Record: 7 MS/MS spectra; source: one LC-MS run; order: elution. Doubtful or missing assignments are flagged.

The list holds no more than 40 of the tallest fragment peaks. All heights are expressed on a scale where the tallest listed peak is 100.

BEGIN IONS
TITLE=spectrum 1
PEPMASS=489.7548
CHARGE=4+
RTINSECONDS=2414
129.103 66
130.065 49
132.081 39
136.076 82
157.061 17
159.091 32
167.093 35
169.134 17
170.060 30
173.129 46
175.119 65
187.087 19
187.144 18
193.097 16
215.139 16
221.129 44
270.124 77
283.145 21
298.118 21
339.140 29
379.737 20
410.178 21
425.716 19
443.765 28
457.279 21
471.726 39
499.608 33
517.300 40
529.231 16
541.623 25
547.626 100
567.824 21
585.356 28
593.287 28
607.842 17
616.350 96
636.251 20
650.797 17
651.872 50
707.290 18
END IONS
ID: EWGSH[+57.0215]APTFQVQSIRR [tentative] or [+57.0215]-EWGSHAPTFQVQSIRR [speculative]
Same sequence; the site is what is uncertain.
Fragment matches (best match):
ion	m/z
imm. W	159.091
y1	175.119
b2-H2O	298.118
internal GSH[+57.0215]	339.140
y6²⁺	379.737
internal GSH[+57.0215]A	410.178
y7²⁺	443.765
y12³⁺	499.608
y8²⁺	517.300
y14³⁺	547.626
y9²⁺	567.824
y10-NH3²⁺	607.842
y10²⁺	616.350
b5-H2O	636.251
y11²⁺	651.872
b6-H2O	707.290

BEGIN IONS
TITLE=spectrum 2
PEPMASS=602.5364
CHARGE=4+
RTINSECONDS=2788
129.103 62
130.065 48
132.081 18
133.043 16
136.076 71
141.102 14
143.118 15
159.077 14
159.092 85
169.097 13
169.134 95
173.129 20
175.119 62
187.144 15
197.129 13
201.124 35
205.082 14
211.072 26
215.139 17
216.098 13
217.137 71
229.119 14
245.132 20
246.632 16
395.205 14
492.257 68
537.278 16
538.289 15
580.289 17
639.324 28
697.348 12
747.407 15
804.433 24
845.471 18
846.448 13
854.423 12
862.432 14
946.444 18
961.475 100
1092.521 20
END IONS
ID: EVGSFHVHSGAWVC[+57.0215]SQFPGYR [good]
PTMs: carbamidomethylation on C14
Bond coverage: 7 of 20
Organism: Homo sapiens
Order not shown by the fragments: E1-V2, G3-V13, S15-Q16, G19-Y20
Fragment matches:
ion	m/z
imm. C(cam)	133.043
imm. Y	136.076
imm. W	159.092
y1	175.119
a2	201.124
internal SGA	216.098
b2	229.119
y4²⁺	246.632
y3	395.205
y4	492.257
y5	639.324
b13²⁺	697.348
y7	854.423

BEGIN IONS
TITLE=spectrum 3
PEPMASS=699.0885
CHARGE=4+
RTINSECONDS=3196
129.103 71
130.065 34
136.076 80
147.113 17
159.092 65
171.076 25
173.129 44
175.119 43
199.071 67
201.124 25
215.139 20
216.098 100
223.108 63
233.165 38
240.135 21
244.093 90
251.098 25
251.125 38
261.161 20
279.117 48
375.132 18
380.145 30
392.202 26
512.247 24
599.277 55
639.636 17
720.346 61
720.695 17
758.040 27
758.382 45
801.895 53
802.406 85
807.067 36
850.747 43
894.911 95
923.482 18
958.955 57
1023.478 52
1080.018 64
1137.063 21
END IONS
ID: [+57.0215]-GEMFILEKGEYPRWNTWSSSYR [tentative] or GE[+57.0215]MFILEKGEYPRWNTWSSSYR [speculative]
Same sequence; the site is what is uncertain.
Fragment matches (best match):
ion	m/z
imm. Y	136.076
imm. W	159.092
y1	175.119
a2	216.098
internal FI-CO	233.165
b2	244.093
internal FI	261.161
internal MF	279.117
b3	375.132
internal MFI	392.202
y4	512.247
y5	599.277
y15³⁺	639.636
y11²⁺	720.346
y18³⁺	758.040
y19³⁺	807.067
y20³⁺	850.747
y14²⁺	894.911
y15²⁺	958.955
y16²⁺	1023.478
y17²⁺	1080.018

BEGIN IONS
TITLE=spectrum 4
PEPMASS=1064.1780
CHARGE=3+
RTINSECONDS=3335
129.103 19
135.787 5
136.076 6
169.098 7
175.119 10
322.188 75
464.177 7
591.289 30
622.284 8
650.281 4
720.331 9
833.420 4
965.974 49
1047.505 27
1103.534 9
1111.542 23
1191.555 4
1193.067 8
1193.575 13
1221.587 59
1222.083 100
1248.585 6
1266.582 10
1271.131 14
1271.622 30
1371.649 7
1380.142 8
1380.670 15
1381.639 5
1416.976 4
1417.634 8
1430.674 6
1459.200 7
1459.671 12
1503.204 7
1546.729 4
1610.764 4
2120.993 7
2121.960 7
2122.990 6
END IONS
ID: VSSGTW[+31.9898]VGYQYPGYRGYQYLLEPGDFR [good]
PTMs: dioxidation on W6
Bond coverage: 14 of 26
Organism: Homo sapiens
Order not shown by the fragments: V1-S3, P12-L20, P23-D25
Fragment matches:
ion	m/z
imm. Y	136.076
b2-H2O	169.098
y1	175.119
y2	322.188
internal SGTW[+31.9898]	464.177
y5	591.289
a6	622.284
b6	650.281
y6	720.331
y7	833.420
y16²⁺	965.974
y17²⁺	1047.505
y18²⁺	1111.542
y19²⁺	1193.067
y19²⁺ 13C	1193.575
y20²⁺	1221.587
y20²⁺ 13C	1222.083
y21²⁺	1271.131
y21²⁺ 13C	1271.622
y22-NH3²⁺	1371.649
y22²⁺	1380.142
y23²⁺	1430.674
y24²⁺	1459.200

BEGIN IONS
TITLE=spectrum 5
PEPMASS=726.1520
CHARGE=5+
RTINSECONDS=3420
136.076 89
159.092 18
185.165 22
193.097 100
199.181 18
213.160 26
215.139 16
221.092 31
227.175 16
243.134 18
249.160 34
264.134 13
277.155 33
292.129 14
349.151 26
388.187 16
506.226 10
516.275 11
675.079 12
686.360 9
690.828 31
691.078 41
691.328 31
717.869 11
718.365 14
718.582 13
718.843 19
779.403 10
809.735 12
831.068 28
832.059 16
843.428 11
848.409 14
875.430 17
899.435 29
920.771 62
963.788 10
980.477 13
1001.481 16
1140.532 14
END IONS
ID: GYQYLLEPGDFRHWNEWGAFQPQM[+15.9949]QSLRR at M+1 [tentative] or GYQYLLEPGDFRHWN[+0.9840]EWGAFQPQM[+15.9949]QSLRR [speculative]
Fragment matches (best match):
ion	m/z
imm. Y	136.076
imm. W	159.092
a2	193.097
b2	221.092
b3	349.151
y8²⁺	516.275
y12²⁺	717.869
y12²⁺ 13C	718.365
y14-CH4SO²⁺	843.428
y14²⁺	875.430

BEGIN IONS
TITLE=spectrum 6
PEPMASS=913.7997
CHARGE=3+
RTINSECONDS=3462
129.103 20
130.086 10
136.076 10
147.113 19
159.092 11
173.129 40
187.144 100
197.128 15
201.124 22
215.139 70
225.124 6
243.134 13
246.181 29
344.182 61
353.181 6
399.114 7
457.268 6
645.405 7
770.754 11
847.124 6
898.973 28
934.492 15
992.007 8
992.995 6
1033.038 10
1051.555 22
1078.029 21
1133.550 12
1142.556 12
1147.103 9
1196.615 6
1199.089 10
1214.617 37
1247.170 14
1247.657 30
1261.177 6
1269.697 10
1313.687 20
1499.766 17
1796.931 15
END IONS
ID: TIEIQGDDAPSLWVYGFSDRVGSVK [firm]
PTMs: none
Bond coverage: 14 of 24
Organism: Homo sapiens
Order not shown by the fragments: T1-I2, G6-D7, P10-L12, G16-D19, R20-S23
Fragment matches:
ion	m/z
y1-H2O	129.103
y1-NH3	130.086
imm. Y	136.076
y1	147.113
imm. W	159.092
internal SL-CO	173.129
a2	187.144
b2-H2O	197.128
internal SL	201.124
b2	215.139
internal IE-H2O	225.124
internal IE	243.134
y2	246.181
b3	344.182
b4	457.268
y6	645.405
y16²⁺	898.973
y17²⁺	934.492
y18²⁺	992.007
y10	1051.555
y20²⁺	1078.029
y21-NH3²⁺	1133.550
y11-H2O	1196.615
y11	1214.617
y12	1313.687
y13	1499.766
y16	1796.931

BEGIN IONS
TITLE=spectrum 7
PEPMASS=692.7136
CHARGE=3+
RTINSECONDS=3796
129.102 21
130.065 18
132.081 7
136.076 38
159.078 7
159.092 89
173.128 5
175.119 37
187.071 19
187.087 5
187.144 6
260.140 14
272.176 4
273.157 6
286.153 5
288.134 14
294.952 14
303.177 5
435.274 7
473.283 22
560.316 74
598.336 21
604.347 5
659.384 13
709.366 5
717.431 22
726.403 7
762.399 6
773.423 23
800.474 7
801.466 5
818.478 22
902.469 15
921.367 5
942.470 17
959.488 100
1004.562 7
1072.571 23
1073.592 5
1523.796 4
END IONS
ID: SK[+57.0215]FALITWIGENVSGLQR [speculative] or [+57.0215]-SKFALITWIGENVSGLQR [speculative]
Same sequence; the site is what is uncertain.
Fragment matches (best match):
ion	m/z
internal GE-CO	159.078
imm. W	159.092
y1	175.119
internal GE	187.071
internal TW-CO	260.140
b2	273.157
y2-NH3	286.153
internal TW	288.134
y2	303.177
y4	473.283
y5	560.316
b5	604.347
y6	659.384
b12²⁺	709.366
b6	717.431
y7	773.423
b7-H2O	800.474
b7-NH3	801.466
b7	818.478
y8	902.469
y9-NH3	942.470
y9	959.488
b8	1004.562
y10	1072.571

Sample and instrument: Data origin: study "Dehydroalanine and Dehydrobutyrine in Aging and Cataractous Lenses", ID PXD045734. The sample was prepared from Homo sapiens. Experimental condition: material: lens fiber cells; extract: urea-insoluble fraction; lens region: outer nucleus. Enzymatic digestion was performed using trypsin. How were the spectra acquired? On Q Exactive, using HCD.